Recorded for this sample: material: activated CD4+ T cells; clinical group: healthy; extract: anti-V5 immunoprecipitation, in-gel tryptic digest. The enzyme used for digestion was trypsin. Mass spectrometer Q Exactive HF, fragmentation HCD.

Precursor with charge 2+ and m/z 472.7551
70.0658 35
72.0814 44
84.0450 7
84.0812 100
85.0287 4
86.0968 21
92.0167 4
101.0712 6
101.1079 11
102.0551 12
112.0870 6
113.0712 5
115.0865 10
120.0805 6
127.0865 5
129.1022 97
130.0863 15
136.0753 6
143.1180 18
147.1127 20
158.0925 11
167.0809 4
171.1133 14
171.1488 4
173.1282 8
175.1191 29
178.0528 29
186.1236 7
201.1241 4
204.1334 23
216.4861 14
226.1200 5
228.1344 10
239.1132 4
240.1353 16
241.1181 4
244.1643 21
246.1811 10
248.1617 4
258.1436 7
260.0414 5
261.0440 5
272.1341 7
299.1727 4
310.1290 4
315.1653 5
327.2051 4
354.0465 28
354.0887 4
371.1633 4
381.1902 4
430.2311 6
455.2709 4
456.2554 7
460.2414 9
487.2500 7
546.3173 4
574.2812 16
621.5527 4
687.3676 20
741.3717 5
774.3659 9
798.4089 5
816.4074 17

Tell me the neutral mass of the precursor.
943.496 Da, obtained as 2 × (m/z − 1.00728).

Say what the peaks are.
ion	m/z
imm. P	70.0658
imm. E-H2O	84.0450
imm. K-NH3	84.0812
imm. L/I	86.0968
a1	101.1079
imm. E	102.0551
y1-H2O	129.1022
y1-NH3	130.0863
y1	147.1127
y2-H2O	186.1236
y2	204.1334
b2-H2O	240.1353
b2-NH3	241.1181
b2	258.1436
y3-H2O	315.1653
y4	430.2311
y5	487.2500
y6	574.2812
y7	687.3676
b7	741.3717
y8	816.4074

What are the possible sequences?
KELSGPEGK
ID confidence: 99%

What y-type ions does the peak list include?
y1, y2, y4, y5, y6, y7 and y8.

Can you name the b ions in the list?
b2 and b7.